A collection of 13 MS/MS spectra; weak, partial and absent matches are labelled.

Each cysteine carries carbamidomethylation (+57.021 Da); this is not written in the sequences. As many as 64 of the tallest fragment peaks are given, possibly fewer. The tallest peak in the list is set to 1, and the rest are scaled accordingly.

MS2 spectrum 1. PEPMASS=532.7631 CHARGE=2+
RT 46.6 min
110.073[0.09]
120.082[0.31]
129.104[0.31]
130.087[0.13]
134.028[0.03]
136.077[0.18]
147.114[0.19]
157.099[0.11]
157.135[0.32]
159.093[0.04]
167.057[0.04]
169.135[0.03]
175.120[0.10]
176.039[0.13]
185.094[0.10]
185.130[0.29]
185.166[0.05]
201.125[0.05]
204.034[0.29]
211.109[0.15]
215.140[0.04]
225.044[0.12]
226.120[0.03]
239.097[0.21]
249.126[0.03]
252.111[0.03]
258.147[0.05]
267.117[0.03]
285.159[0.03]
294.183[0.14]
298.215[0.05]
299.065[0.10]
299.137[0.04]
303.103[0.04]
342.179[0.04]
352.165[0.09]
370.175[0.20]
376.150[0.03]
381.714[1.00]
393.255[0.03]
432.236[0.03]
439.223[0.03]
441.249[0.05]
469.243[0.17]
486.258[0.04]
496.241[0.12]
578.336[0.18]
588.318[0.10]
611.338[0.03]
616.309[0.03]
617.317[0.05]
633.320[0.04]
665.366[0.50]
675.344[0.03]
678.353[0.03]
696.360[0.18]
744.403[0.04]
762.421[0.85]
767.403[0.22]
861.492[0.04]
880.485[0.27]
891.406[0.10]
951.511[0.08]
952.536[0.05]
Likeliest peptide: (+43.01)-CVPSGGAVFK [fairly high]
Explained peaks:
  120.08 immonium F
  129.10 y1-H2O
  130.09 y1-NH3
  147.11 y1
  157.10 int PS-CO
  185.09 int PS
  285.16 int GGAV
  294.18 y2
  299.14 int PSGG
  370.18 int PSGGA
  381.71 y8 2+
  393.26 y3
  469.24 int PSGGAV
  578.34 y6
  665.37 y7
  744.40 y8-H2O
  762.42 y8
  861.49 y9

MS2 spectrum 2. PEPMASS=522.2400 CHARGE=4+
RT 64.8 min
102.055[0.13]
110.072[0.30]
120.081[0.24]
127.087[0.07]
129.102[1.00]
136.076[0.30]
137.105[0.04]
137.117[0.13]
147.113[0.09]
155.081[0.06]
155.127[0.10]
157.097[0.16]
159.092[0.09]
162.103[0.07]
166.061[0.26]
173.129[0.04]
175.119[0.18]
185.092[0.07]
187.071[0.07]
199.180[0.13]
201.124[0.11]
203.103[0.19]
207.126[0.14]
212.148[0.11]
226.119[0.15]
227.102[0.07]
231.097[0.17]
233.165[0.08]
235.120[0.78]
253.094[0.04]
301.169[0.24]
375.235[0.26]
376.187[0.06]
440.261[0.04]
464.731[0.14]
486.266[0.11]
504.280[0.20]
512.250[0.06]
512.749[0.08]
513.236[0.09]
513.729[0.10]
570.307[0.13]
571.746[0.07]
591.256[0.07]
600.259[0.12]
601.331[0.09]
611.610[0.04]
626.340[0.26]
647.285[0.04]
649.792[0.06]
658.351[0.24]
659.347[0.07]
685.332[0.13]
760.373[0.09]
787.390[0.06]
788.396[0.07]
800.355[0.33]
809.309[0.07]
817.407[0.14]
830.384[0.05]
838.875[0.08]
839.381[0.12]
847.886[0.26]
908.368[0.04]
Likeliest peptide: GVPHPEDDHSQVEGPESLR at M+1 [fairly high]
Explained peaks:
  102.06 immonium E
  110.07 immonium H
  129.10 a2
  157.10 b2
  175.12 y1
  301.17 y5 2+
  375.24 y3
  486.27 y4-H2O
  504.28 y4
  591.26 b11-H2O 2+
  600.26 b11 2+
  601.33 y5
  649.79 b12 2+
  658.35 y6
  787.39 y7
  788.40 y7 M+1
  838.88 y15-H2O 2+
  839.38 y15-H2O 2+ M+1
  847.89 y15 2+

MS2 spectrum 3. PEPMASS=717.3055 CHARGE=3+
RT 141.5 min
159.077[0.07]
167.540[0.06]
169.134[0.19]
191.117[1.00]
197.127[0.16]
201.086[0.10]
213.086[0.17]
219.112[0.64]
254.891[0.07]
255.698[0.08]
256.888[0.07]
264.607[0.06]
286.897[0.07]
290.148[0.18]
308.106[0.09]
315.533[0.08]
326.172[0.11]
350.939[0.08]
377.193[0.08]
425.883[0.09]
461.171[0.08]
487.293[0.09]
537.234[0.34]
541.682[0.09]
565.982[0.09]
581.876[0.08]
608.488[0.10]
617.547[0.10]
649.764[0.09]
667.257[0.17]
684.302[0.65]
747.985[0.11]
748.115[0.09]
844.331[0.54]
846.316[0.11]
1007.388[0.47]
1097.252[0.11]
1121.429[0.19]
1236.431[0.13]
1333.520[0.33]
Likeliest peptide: AFASPVENPDNYCFCTEK at M+1 [fairly high]
Explained peaks:
  159.08 int AS
  169.13 int PV-CO
  191.12 a2
  197.13 int PV
  213.09 int PD
  219.11 b2
  290.15 b3
  308.11 int CF
  326.17 int PVE
  537.23 y4
  667.26 y10 2+
  684.30 y5
  844.33 y6
  1007.39 y7
  1121.43 y8
  1333.52 y10

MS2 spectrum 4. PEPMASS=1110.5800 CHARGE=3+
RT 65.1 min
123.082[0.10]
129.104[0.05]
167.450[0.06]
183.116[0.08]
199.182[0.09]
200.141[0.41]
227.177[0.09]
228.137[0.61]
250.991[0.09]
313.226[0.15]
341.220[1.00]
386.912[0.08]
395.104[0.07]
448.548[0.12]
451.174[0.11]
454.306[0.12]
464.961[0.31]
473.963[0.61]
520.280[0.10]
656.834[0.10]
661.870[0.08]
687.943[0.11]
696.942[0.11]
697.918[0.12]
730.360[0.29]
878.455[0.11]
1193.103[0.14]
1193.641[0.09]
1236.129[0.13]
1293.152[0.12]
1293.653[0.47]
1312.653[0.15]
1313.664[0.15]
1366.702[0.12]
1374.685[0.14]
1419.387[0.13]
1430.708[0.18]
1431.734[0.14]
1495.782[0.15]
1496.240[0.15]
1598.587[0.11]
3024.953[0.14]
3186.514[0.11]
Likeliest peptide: NLLLQYNSGEDLAVNIIFPEKIDM(+15.99)TTFSK [fairly high]
Explained peaks:
  129.10 y1-H2O
  199.18 int LL-CO
  200.14 a2
  227.18 int LL
  228.14 b2
  313.23 a3
  341.22 b3
  454.31 b4
  656.83 y11 2+
  730.36 y12 2+
  1236.13 y22 2+
  1293.15 y23 2+
  1312.65 y11
  1313.66 y11 M+1
  1374.69 y24 2+

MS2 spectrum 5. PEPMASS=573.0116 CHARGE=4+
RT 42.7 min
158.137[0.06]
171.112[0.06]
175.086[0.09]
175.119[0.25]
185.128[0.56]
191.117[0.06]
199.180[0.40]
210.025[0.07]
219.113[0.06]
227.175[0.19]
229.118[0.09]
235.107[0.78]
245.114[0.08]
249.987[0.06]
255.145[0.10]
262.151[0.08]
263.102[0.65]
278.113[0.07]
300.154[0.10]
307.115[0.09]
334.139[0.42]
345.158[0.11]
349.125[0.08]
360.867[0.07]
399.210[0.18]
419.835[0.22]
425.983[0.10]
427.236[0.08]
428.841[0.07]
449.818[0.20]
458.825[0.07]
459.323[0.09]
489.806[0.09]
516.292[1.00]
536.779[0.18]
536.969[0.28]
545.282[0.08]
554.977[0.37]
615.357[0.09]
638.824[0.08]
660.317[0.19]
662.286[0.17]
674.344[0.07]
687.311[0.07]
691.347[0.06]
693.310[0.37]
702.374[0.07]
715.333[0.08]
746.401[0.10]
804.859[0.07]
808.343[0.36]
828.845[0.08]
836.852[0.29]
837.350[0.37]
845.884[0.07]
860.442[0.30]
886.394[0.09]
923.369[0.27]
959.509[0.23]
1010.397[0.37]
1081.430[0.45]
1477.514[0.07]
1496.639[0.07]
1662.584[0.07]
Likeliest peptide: ALDFAVGEYNKASN(+0.98)DMYHSR [high]
Explained peaks:
  175.12 y1
  185.13 b2
  262.15 y2
  300.15 b3
  334.14 int DFA
  399.21 y3
  662.29 y11 2+
  674.34 b7
  693.31 y5
  808.34 y6
  836.85 y14 2+
  837.35 y14 2+ M+1
  886.39 y15 2+
  923.37 y7
  1010.40 y8
  1081.43 y9

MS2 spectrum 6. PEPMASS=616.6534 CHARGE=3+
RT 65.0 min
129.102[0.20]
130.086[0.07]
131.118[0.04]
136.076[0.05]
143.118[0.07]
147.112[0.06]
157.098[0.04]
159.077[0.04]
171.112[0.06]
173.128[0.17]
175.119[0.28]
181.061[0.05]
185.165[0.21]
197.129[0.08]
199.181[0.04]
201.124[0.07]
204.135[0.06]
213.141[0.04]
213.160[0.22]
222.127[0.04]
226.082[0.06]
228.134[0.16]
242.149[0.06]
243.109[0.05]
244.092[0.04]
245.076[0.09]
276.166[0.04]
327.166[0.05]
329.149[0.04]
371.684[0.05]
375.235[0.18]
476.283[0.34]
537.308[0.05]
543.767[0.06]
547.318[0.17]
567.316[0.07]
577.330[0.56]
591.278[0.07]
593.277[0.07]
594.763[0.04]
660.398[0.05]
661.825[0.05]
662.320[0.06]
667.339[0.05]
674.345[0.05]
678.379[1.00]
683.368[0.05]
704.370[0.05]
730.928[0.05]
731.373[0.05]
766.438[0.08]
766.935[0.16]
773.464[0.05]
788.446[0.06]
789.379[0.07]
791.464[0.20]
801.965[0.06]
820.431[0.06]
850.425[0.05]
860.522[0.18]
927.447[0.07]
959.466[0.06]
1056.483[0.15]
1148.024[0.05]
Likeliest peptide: no peptide assigned

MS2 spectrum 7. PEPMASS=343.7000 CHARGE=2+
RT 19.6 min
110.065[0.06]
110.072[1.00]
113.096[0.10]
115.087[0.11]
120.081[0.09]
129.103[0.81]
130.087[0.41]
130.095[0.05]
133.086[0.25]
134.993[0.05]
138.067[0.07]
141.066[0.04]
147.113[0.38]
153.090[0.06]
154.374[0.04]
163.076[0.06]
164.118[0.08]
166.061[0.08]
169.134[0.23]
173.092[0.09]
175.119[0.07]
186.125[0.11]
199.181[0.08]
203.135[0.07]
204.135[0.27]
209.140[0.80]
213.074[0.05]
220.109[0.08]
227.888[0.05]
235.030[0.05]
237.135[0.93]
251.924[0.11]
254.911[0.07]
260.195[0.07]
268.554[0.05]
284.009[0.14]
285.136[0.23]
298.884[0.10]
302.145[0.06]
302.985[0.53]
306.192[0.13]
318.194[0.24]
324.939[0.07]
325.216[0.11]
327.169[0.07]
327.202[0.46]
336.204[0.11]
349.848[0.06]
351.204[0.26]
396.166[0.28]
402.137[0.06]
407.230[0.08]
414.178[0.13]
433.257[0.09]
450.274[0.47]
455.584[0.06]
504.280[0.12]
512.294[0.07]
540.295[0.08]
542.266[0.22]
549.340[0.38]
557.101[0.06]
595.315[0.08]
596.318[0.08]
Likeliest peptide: HVVFGK [fairly high]
Explained peaks:
  110.07 immonium H
  120.08 immonium F
  129.10 y1-H2O
  130.09 y1-NH3
  147.11 y1
  186.13 y2-H2O
  204.14 y2
  209.14 a2
  237.14 b2
  318.19 b3-H2O
  336.20 b3
  351.20 y3
  450.27 y4
  540.30 b5
  549.34 y5

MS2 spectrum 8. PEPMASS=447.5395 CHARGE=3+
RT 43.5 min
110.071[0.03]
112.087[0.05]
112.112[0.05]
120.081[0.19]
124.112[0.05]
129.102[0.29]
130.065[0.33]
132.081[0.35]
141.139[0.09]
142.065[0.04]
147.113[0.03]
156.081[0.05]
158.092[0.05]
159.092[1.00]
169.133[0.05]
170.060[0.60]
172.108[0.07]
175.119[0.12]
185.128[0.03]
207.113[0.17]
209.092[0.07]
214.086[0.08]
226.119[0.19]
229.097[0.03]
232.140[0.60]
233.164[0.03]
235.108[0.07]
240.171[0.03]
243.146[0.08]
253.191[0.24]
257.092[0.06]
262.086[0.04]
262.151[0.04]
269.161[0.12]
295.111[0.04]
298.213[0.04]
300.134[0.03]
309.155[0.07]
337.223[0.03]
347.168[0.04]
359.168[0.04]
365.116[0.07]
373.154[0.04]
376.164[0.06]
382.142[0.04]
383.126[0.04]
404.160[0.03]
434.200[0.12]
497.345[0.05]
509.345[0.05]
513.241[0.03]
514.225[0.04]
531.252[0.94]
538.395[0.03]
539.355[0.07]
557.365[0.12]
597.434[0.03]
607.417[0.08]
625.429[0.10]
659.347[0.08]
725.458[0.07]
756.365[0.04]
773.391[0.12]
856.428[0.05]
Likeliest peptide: WSFM(+15.99)NKPSDGR [high]
Explained peaks:
  112.09 immonium R-NH3
  120.08 immonium F
  158.09 y1-NH3
  159.09 immonium W
  175.12 y1
  207.11 int SF-CO
  209.09 y4-NH3 2+
  232.14 y2
  235.11 int SF
  243.15 int NK
  262.09 int M(+15.99)N
  295.11 int FM(+15.99)
  347.17 y3
  382.14 int SFM(+15.99)
  434.20 y4
  513.24 y5-H2O
  514.23 y5-NH3
  531.25 y5
  659.35 y6
  756.37 y7-NH3
  773.39 y7
  856.43 y8-CH4SO

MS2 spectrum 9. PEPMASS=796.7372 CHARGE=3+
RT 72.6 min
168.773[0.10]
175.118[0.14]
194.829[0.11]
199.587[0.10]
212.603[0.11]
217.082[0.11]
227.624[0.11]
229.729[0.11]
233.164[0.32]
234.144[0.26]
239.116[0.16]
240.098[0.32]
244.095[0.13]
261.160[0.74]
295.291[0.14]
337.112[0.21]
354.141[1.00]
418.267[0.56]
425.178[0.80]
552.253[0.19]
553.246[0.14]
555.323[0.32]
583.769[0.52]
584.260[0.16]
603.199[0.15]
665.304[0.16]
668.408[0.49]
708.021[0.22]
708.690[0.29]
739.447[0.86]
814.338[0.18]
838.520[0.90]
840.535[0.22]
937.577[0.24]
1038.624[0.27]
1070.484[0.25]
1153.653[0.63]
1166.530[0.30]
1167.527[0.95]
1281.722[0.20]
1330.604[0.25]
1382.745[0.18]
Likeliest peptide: QQNAQGGFSSTQDTVVALHALSK at M+1 [fairly high]
Explained peaks:
  217.08 int DT
  234.14 y2
  239.12 b2-H2O
  240.10 b2-NH3
  354.14 b3-NH3
  418.27 y4
  425.18 b4-NH3
  552.25 b5-H2O
  553.25 b5-NH3
  555.32 y5
  668.41 y6
  739.45 y7
  814.34 b8-NH3
  838.52 y8
  937.58 y9
  1038.62 y10
  1153.65 y11
  1281.72 y12
  1382.75 y13

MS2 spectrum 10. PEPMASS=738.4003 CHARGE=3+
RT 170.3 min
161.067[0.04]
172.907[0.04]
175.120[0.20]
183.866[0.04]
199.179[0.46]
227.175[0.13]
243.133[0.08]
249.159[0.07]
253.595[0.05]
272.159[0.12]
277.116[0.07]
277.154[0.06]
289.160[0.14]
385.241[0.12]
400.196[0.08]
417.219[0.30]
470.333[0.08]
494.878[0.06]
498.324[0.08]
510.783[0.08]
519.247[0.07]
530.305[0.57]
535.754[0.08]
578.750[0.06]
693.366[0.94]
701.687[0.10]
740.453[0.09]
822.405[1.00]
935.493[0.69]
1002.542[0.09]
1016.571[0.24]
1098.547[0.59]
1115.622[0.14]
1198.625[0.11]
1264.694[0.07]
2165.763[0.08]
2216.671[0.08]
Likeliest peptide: IITGLLEFEVYLEYLQNR [high]
Explained peaks:
  175.12 y1
  199.18 a2
  227.18 b2
  243.13 int LE
  249.16 int YL-CO
  272.16 int ITG
  277.12 int EF
  277.15 int YL
  289.16 y2
  385.24 b4
  400.20 y3-NH3
  417.22 y3
  470.33 a5
  498.32 b5
  530.31 y4
  693.37 y5
  740.45 b7
  822.41 y6
  935.49 y7
  1016.57 b9
  1098.55 y8
  1115.62 b10

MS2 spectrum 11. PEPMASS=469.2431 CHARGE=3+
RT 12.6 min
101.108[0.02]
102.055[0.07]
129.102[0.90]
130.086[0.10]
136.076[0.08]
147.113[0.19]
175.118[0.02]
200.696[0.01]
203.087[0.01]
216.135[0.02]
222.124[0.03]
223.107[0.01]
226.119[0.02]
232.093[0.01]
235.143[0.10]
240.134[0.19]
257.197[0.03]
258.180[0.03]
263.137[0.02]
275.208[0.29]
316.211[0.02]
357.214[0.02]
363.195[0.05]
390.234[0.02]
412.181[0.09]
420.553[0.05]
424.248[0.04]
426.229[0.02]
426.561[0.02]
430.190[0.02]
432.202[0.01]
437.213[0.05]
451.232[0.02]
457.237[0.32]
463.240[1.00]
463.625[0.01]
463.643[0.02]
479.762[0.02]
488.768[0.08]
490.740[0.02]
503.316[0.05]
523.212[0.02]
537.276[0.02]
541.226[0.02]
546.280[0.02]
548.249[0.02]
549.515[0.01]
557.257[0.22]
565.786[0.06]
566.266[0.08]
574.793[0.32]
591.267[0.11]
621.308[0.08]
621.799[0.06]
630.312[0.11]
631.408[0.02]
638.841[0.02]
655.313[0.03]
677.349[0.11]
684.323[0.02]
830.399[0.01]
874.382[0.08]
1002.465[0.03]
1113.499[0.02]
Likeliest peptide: EKGDESEKLDKK [high]
Explained peaks:
  101.11 immonium K
  102.06 a1
  129.10 y1-H2O
  130.09 y1-NH3
  147.11 y1
  240.13 b2-H2O
  257.20 y2-H2O
  258.18 y2-NH3
  275.21 y2
  316.21 y5 2+
  357.21 int KLD
  390.23 y3
  412.18 b4-H2O
  424.25 y7 2+
  426.23 y11 3+
  426.56 y11 3+ M+1
  430.19 b4
  463.24 p-H2O 3+
  479.76 y8-H2O 2+
  488.77 y8 2+
  503.32 y4
  537.28 y9-H2O 2+
  541.23 b5-H2O
  546.28 y9 2+
  557.26 b10-H2O 2+
  565.79 y10-H2O 2+
  566.27 b10 2+
  574.79 y10 2+
  621.31 b11-H2O 2+
  621.80 b11-NH3 2+
  630.31 b11 2+
  631.41 y5
  638.84 y11 2+
  1113.50 b10-H2O

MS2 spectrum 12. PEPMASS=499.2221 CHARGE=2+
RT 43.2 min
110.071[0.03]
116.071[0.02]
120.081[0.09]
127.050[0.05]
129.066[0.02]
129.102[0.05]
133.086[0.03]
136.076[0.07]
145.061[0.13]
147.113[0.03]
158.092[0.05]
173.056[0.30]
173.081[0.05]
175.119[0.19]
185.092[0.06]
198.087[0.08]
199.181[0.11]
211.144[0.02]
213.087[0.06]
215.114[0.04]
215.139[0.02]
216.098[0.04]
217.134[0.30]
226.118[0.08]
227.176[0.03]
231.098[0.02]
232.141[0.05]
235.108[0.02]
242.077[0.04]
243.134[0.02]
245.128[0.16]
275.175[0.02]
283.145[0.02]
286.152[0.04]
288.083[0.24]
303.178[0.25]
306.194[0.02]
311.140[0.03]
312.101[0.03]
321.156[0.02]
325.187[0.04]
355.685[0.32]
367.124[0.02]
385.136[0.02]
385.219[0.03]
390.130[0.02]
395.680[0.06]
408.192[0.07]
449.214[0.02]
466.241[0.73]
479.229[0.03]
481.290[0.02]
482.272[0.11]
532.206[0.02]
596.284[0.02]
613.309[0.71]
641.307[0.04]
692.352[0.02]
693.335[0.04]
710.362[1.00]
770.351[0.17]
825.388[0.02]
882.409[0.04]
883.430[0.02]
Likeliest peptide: N(+0.98)GDPFYAGR [high]
Explained peaks:
  120.08 immonium F
  129.07 int AG
  136.08 immonium Y
  145.06 a2
  158.09 y1-NH3
  173.06 b2
  175.12 y1
  185.09 int DP-CO
  213.09 int DP
  215.11 y2-NH3
  217.13 int PF-CO
  232.14 y2
  235.11 int YA
  245.13 int PF
  283.15 int FY-CO
  286.15 y3-NH3
  288.08 b3
  303.18 y3
  311.14 int FY
  355.69 y6 2+
  367.12 b4-H2O
  385.14 b4
  408.19 int PFY
  449.21 y4-NH3
  466.24 y4
  479.23 int PFYA
  532.21 b5
  596.28 y5-NH3
  613.31 y5
  693.34 y6-NH3
  710.36 y6
  825.39 y7
  882.41 y8

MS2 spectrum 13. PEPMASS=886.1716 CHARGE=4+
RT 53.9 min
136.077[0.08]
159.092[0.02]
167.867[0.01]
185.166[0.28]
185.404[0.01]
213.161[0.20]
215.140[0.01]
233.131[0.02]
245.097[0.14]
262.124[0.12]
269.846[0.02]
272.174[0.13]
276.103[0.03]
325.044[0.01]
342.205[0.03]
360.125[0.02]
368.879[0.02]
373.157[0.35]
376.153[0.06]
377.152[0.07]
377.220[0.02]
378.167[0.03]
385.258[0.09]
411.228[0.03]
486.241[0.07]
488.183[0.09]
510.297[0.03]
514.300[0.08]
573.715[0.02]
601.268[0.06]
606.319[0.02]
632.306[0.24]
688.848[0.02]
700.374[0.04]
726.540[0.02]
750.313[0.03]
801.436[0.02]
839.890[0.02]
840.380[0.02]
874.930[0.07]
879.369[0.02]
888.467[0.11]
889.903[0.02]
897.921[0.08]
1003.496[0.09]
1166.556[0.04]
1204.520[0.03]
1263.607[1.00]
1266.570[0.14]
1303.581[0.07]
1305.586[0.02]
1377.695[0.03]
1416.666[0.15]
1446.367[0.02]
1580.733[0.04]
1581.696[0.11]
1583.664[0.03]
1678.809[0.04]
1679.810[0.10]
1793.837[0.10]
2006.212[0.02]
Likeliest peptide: VIESVSSDGHEYIYVDPM(+15.99)QLPYDSTWELPR [high]
Explained peaks:
  136.08 immonium Y
  159.09 immonium W
  185.17 a2
  213.16 b2
  245.10 int PM(+15.99)
  272.17 y2
  276.10 int M(+15.99)Q
  342.21 b3
  360.13 int DPM(+15.99)
  373.16 int PM(+15.99)Q
  376.15 int PYD
  378.17 int YVD
  385.26 y3
  411.23 b4-H2O
  486.24 int PM(+15.99)QL
  488.18 int DPM(+15.99)Q
  510.30 b5-H2O
  514.30 y4
  632.31 y10 2+
  688.85 y11 2+
  700.37 y5
  750.31 int PYDSTW
  801.44 y6
  839.89 b15 2+
  874.93 y14 2+
  888.47 y7
  1003.50 y8
  1166.56 y9
  1263.61 y10
  1303.58 b12
  1416.67 b13
  1678.81 b15
  1793.84 b16

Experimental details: The sample originates from Homo sapiens. Proteolysis was carried out with trypsin. Which fragmentation method? HCD.